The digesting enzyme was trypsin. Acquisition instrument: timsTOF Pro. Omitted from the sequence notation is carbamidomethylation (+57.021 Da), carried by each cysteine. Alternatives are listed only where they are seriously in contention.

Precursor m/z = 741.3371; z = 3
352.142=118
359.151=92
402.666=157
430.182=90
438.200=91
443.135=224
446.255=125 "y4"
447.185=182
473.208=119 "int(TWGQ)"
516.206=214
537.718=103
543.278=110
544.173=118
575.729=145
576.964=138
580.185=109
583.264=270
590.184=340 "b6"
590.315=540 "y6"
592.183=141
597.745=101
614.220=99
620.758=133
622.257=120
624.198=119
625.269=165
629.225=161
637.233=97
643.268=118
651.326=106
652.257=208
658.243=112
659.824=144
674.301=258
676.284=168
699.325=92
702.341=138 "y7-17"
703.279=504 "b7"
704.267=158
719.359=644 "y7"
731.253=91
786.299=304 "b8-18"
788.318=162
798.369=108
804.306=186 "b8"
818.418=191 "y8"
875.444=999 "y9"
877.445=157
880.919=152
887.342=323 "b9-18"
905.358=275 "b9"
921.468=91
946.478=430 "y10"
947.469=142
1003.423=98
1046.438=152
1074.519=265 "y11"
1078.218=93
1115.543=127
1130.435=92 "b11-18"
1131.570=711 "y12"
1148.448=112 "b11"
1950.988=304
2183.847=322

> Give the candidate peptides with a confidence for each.
CGGAEDITTWGQAGVEGSLADK - 99%

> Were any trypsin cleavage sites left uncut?
It has none.